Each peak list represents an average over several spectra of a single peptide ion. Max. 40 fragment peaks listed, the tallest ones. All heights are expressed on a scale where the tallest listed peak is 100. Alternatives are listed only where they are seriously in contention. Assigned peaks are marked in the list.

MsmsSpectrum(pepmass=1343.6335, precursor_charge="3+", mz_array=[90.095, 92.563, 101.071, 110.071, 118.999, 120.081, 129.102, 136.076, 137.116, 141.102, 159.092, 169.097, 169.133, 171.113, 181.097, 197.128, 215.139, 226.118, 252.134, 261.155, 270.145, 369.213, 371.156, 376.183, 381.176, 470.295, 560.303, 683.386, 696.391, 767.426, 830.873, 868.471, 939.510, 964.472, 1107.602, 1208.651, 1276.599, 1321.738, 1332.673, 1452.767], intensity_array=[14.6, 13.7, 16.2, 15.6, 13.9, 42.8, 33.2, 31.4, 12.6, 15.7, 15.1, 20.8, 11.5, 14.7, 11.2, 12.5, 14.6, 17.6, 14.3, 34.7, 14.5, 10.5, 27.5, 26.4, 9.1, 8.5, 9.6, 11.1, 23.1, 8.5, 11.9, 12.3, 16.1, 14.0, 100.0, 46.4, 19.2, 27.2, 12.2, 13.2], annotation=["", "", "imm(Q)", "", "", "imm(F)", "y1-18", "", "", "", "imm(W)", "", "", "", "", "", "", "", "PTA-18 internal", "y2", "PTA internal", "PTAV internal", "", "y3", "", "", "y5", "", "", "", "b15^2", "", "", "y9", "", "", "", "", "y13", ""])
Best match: AADNKKPVN[Deamidated]SWTCEDFLAVDESFQPTAVGFAEALN[Deamidated]NK (0.30); alternatively AADN[Deamidated]KKPVNSWTCEDFLAVDESFQPTAVGFAEALN[Deamidated]NK (0.20)

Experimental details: Organism of origin: Escherichia coli. The peptide ions were fragmented by HCD.